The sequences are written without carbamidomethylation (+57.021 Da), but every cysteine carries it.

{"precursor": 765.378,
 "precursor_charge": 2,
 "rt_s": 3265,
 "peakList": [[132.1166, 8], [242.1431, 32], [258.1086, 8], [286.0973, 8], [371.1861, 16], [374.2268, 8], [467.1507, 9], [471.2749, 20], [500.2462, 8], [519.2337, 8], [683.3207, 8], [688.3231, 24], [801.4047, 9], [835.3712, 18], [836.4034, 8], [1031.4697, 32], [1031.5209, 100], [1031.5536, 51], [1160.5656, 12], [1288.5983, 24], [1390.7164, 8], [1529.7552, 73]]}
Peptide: LQEQPVFGCPQAR
Posterior probability: 0.90
Molecular formula: C66H104N20O20S
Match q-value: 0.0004
Residues the ladder does not order: L1-Q2, P5-F7, G8-C9, P10-R13
Ions assigned:
  471.2749 y4
  688.3231 y6
  1031.5209 y9
  1288.5983 y11
  371.1861 b3
  1529.7552 parent

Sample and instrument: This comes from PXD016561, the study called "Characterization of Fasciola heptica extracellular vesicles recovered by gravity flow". This one is from Fasciola hepatica. Conditions of this sample: material: extracellular vesicles from excretory-secretory products; time: adult stage, 5 h culture; extract: gravity flow dialysis isolation. Cleavage enzyme: trypsin.